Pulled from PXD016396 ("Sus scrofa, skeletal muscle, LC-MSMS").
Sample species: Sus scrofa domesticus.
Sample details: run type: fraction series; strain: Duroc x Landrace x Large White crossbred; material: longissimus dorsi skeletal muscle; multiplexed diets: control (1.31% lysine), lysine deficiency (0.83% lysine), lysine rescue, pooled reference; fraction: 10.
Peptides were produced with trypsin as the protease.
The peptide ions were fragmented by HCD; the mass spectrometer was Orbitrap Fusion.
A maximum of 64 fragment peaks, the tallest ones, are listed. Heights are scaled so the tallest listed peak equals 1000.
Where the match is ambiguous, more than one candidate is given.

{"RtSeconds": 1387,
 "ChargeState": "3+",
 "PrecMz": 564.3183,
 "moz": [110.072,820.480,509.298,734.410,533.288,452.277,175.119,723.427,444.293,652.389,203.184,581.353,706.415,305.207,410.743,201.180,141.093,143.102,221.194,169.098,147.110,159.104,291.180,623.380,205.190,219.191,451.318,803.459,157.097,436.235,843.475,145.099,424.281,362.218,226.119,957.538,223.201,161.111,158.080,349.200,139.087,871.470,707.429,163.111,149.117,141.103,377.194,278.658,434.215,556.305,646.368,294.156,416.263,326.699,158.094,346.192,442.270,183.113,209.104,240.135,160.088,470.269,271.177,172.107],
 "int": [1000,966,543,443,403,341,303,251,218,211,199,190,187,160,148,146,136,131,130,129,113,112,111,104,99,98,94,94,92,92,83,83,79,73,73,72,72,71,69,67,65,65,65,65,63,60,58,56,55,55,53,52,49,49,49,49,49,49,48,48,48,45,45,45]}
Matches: {"(itraq8)-FGPQHPAAHGVLR": "99%"}
Chemical formula: C70[13C]7H119N24[15N]O18 | Explained intensity: 65% | Observed mass: 1689.933 Da | Termini: one end was not made by the enzyme | Residues the ladder does not order: P3-Q4, G10-L12
Fragment ions:
y1: 175.119
y4: 444.293
y5: 581.353
y5++: 291.180
y6: 652.389
y6++: 326.699
y7: 723.427
y7++: 362.218
y8: 820.480
y8++: 410.743
y9: 957.538
b1: 452.277
b2: 509.298
b4: 734.410
b5: 871.470
y1-NH3: 158.094
y2-NH3: 271.177
y8-NH3: 803.459
a4: 706.415
a5: 843.475
internal-PA-CO: 141.103
internal-GV: 157.097
internal-PA: 169.098
internal-AH: 209.104
internal-PQ: 226.119
internal-PAA: 240.135
internal-HGV: 294.156
internal-HPAA: 377.194
internal-QHPA: 434.215
imm. H: 110.072